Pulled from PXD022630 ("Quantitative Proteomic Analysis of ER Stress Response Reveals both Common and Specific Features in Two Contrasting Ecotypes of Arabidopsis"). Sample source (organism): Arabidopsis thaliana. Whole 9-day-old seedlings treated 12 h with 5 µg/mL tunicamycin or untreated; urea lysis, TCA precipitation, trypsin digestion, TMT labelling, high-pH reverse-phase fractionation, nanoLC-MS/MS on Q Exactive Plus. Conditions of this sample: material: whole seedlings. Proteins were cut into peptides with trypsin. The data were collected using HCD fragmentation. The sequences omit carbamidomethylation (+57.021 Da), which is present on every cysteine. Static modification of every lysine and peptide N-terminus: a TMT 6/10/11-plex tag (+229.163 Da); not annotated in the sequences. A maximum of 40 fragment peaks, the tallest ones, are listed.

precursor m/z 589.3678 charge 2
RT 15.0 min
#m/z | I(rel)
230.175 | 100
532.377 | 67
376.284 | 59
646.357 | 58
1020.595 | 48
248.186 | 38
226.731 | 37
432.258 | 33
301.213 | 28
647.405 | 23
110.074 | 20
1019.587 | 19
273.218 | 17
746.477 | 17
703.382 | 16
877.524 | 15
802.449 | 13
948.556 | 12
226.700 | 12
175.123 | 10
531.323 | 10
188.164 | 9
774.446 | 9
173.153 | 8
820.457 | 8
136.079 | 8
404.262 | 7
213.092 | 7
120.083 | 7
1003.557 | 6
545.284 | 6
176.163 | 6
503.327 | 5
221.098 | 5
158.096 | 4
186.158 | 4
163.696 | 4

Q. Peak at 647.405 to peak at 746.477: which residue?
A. With a residue mass of 99.068, valine (V) matches the gap of 99.072.

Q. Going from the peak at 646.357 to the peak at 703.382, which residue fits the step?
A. Observed 57.025, residue mass 57.021, matched to glycine (G).

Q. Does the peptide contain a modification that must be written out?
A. No.

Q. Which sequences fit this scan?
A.
* AMVDGVK - 0.99

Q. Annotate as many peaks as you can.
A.
mz,ion
376.28,y1
532.38,y3
647.41,y4
746.48,y5
877.52,y6
301.21,b1
432.26,b2
531.32,b3
646.36,b4
703.38,b5
802.45,b6
273.22,a1
404.26,a2
503.33,a3
774.45,a6
230.18,intact tag

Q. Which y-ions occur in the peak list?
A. y1, y3, y4, y5 and y6.

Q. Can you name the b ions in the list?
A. b1, b2, b3, b4, b5 and b6.

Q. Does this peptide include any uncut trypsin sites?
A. No, none.

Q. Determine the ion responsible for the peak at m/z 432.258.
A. m/z 432.258 is assigned as b2, that is, the first 2 residues (AM), charge 1+.